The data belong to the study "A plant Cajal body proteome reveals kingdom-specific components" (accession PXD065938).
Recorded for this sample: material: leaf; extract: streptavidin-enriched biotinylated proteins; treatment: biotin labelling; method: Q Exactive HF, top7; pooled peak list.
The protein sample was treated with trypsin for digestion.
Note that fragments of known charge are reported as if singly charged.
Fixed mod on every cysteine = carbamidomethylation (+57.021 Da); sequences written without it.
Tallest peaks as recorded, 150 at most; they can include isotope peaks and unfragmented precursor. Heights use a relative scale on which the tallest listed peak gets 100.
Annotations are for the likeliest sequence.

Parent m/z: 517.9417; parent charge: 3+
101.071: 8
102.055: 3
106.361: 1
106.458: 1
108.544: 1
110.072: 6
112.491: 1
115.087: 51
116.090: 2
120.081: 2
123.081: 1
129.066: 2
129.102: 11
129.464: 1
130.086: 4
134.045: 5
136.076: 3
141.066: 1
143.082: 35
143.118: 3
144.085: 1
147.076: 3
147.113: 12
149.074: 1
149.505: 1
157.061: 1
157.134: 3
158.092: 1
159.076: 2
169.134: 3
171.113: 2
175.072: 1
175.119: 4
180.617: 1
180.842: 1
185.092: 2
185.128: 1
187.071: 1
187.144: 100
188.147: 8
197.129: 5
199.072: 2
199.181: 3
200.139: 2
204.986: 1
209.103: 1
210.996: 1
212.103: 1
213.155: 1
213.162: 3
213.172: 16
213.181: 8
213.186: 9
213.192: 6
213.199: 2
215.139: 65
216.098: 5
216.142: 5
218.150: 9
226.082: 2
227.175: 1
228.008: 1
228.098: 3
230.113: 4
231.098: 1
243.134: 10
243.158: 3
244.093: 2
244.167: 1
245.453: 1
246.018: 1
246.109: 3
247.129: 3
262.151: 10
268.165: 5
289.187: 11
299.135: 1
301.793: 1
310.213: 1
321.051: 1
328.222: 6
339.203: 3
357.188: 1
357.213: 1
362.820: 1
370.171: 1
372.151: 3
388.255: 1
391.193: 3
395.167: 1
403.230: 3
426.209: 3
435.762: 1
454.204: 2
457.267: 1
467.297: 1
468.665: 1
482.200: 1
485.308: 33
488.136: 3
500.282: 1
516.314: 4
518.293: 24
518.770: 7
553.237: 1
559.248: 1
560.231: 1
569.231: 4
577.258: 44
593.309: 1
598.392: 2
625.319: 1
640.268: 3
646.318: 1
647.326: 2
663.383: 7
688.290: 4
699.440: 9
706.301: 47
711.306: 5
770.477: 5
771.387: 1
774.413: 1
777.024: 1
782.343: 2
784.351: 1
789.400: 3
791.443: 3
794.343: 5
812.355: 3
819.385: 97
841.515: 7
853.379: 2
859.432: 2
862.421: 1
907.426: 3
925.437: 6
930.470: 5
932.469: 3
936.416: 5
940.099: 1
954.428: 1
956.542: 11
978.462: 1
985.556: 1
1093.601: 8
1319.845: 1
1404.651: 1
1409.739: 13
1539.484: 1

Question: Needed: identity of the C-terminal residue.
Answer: Residue: lysine (K).

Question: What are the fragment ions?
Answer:
- y1+, 147.113
- y2+, 218.150
- y3+, 289.187
- y4+, 388.255
- y5+, 485.308
- y5++, 243.158
- y6+, 598.392
- y7+, 699.440
- y8+, 770.477
- y9+, 841.515
- y10+, 956.542
- y11+, 1093.601
- y15+, 1409.739
- b2+, 143.082
- b3+, 230.113
- b8+, 711.306
- b9+, 782.343
- b10+, 853.379
- b11+, 954.428
- y1-H2O+, 129.102
- y1-NH3+, 130.086
- y2-H2O+, 200.139
- b3-H2O+, 212.103
- b4-H2O+, 299.135
- b5-H2O+, 370.171
- b11-H2O+, 936.416
- a2+, 115.087
- internal-ASS-H2O, 228.098
- internal-ASS, 246.109
- internal-PVA, 268.165
- internal-LPV, 310.213
- internal-PVAA, 339.203
- internal-AATL, 357.213
- internal-AAHD, 395.167
- H immonium, 110.072
- a2+ isotope, 116.090
- b2+ isotope, 144.085

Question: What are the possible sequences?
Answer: AASSAAHDAATLPVAAK
Posterior probability: 0.99